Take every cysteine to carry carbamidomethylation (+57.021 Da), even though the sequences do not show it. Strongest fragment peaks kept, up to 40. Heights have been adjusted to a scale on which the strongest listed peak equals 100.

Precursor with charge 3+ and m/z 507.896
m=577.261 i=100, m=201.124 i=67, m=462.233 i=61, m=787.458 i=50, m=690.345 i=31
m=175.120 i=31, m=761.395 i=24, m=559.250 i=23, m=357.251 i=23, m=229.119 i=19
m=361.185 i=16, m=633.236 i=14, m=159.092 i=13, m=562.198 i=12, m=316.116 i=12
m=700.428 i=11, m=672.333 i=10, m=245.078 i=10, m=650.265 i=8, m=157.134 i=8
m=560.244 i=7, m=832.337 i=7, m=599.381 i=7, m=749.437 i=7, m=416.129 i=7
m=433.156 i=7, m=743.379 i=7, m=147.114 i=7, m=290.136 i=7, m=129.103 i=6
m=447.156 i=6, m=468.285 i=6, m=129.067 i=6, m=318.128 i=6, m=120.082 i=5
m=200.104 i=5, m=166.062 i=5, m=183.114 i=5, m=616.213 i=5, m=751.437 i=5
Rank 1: WMDEAQALDTADR - very high
Modified residues: none
Bond coverage: 9 of 12
Source protein: N-alpha-acetyltransferase 15, NatA auxiliary subunit (NAA15, Q9BXJ9)
Protein positions: 430-442
Taxon: Homo sapiens
Order not shown by the fragments: W1-M2, Q6-A7, A11-D12
Annotated peaks: 159.092 is W immonium; 175.120 is y1; 200.104 is int AQ; 201.124 is int LD-CO; 229.119 is int LD; 245.078 is int DE; 290.136 is a2; 316.116 is int DEA; 318.128 is b2; 361.185 is y3; 433.156 is b3; 447.156 is int MDEA; 462.233 is y4; 559.250 is y5-H2O; 562.198 is b4; 577.261 is y5; 633.236 is b5; 672.333 is y6-H2O; 690.345 is y6; 832.337 is b7

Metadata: Taxon: Homo sapiens. The protease here was trypsin. Ion dissociation was performed by HCD.